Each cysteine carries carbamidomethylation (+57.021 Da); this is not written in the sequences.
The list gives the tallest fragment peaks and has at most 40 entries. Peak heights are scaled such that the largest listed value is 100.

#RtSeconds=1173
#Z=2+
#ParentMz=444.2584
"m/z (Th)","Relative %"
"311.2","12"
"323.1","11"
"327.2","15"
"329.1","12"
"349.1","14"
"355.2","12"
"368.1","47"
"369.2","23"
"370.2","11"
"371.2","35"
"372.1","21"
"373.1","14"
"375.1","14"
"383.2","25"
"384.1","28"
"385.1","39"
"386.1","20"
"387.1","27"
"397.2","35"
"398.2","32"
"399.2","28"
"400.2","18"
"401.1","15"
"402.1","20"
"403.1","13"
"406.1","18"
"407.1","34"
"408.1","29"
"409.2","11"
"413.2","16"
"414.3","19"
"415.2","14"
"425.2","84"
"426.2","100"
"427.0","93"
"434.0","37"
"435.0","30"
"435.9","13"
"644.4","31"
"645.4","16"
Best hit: AVRPGYPK
How sure: unlikely, 25%
Lower-ranked matches: RSSFFIK with an M+3 precursor [unlikely, 5%]; something unlisted [likely, 70%]
Interpreted peaks, taking the likeliest candidate: 327.2: b3, 407.1: y3, 644.4: b6, 645.4: b6 M+1

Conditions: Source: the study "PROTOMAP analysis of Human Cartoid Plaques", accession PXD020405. The biological material was derived from Homo sapiens. The protease here was trypsin. Fragmentation technique: CID. Fragment tolerance: 0.5 m/z.